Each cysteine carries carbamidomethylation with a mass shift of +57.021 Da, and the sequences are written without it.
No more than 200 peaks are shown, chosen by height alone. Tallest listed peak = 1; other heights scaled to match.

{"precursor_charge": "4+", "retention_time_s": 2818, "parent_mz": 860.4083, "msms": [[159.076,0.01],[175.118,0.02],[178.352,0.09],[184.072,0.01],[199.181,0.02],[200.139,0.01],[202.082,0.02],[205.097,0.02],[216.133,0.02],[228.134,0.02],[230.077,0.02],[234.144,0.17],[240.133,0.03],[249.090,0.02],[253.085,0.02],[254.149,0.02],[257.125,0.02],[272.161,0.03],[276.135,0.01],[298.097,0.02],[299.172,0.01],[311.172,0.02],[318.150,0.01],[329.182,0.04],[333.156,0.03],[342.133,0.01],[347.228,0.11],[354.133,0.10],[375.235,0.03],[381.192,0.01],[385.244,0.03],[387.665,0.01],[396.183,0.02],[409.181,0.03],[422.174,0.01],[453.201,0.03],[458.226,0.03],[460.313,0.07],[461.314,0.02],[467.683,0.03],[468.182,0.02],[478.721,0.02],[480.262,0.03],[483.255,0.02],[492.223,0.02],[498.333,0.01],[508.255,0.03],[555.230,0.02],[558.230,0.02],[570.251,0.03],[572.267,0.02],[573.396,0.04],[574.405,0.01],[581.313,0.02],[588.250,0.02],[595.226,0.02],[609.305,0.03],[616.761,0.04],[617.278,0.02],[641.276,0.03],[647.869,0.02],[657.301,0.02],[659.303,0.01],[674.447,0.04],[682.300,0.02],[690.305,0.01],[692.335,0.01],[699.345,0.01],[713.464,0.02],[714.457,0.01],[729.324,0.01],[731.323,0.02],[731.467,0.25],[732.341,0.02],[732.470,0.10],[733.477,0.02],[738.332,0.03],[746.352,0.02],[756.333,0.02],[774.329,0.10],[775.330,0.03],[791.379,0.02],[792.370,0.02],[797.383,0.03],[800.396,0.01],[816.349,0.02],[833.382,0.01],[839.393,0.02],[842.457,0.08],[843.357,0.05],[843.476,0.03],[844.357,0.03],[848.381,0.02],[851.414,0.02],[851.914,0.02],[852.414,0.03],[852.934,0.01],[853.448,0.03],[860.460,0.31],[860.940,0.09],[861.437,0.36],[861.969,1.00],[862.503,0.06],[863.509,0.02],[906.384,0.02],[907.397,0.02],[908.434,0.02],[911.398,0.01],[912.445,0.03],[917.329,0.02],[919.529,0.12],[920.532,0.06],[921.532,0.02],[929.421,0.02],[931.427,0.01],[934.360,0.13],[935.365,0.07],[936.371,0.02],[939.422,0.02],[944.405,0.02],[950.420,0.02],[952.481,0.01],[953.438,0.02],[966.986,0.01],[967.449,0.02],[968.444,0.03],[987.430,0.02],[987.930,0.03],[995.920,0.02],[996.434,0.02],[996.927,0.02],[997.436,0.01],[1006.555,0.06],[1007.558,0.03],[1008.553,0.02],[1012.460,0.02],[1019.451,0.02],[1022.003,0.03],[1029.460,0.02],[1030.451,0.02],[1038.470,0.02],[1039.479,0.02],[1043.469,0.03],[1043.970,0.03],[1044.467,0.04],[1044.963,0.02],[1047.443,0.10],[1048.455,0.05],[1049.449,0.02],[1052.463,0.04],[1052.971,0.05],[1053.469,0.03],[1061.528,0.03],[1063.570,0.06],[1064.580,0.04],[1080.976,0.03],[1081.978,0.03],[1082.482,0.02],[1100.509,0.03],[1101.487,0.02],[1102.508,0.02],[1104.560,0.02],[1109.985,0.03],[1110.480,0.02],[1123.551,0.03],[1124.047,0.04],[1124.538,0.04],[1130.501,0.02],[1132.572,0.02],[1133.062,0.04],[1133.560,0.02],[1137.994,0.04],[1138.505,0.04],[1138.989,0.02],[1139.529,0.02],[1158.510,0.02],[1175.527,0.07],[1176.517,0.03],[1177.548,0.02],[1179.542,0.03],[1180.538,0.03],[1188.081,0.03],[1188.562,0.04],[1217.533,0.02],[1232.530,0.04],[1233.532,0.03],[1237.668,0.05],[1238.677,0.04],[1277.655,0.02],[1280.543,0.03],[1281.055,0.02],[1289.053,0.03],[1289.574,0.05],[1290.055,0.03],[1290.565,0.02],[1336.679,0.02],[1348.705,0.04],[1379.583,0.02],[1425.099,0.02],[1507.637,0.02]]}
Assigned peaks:
y2 +SK: 234.144
y3 +I: 347.228
y4 +L: 460.313
y5 +L: 573.396
y6 +T: 674.447
y7 +G: 731.467
y8 +M: 862.503
y9 +G: 919.529
y10 +S: 1006.555
y11 +G: 1063.570
y23++: 1132.572
b3 +KEA: 329.182
b4 +E: 458.226
b5 +N: 572.267
b6 +S: 659.303
b7 +D: 774.329
b7++: 387.665
b8 +C: 934.360
b8++: 467.683
b9 +L: 1047.443
b10++ +Q: 588.250
b11 +G: 1232.530
b11++: 616.761
b12 +F: 1379.583
b12++: 690.305
b13 +Q: 1507.637
b17++: 995.920
b18++ +L: 1052.463
b19++ +G: 1080.976
b21++ +GG: 1137.994
b25++: 1289.053
y2-H2O: 216.133
y7-H2O: 713.464
y19-NH3++: 908.434
y21-NH3++: 1022.003
y23-H2O++: 1123.551
y24-NH3++: 1188.081
b2-H2O: 240.133
b3-H2O: 311.172
b8-NH3: 917.329
b18-H2O++: 1043.469
b25-NH3++: 1280.543
b28-NH3++: 1425.099
a9: 1019.451
internal-GT: 159.076
internal-NS-H2O: 184.072
internal-QV-CO: 200.139
internal-NS: 202.082
internal-GF: 205.097
internal-QV: 228.134
internal-GTL-H2O: 254.149
internal-GTL: 272.161
internal-FQ: 276.135
internal-CH: 298.097
internal-LQG: 299.172
internal-QGF: 333.156
internal-GTLL: 385.244
y4 isotope: 461.314
b8++ isotope: 468.182
y7 isotope: 732.470
y7 2nd isotope: 733.477
b7 isotope: 775.330
y8 isotope: 863.509
y9 isotope: 920.532
y9 2nd isotope: 921.532
b8 isotope: 935.365
b8 2nd isotope: 936.371
y10 isotope: 1007.558
y10 2nd isotope: 1008.553
b18-H2O++ isotope: 1043.970
b18-H2O++ 2nd isotope: 1044.467
b18-H2O++ 3rd isotope: 1044.963
b9 isotope: 1048.455
b9 2nd isotope: 1049.449
b18++ isotope: 1052.971
b18++ 2nd isotope: 1053.469
y11 isotope: 1064.580
y23-H2O++ isotope: 1124.047
b21++ isotope: 1138.505
b11 isotope: 1233.532
b25-NH3++ isotope: 1281.055
Proposed peptides:
1) KEAENSDCLQGFQVCHSLGGGTGSGMGTLLISK | 0.99
Modified residues: only the fixed ones; Neutral mass: 3437.604 Da; Residues the ladder does not order: K1-A3, V14-S17, S32-K33

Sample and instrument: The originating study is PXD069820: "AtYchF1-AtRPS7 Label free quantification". The origin of the sample is Arabidopsis thaliana. Sample conditions: material: whole seedlings; time: 11 days old. Digested with trypsin. Precursors were fragmented using HCD; instrument: Orbitrap Fusion Lumos.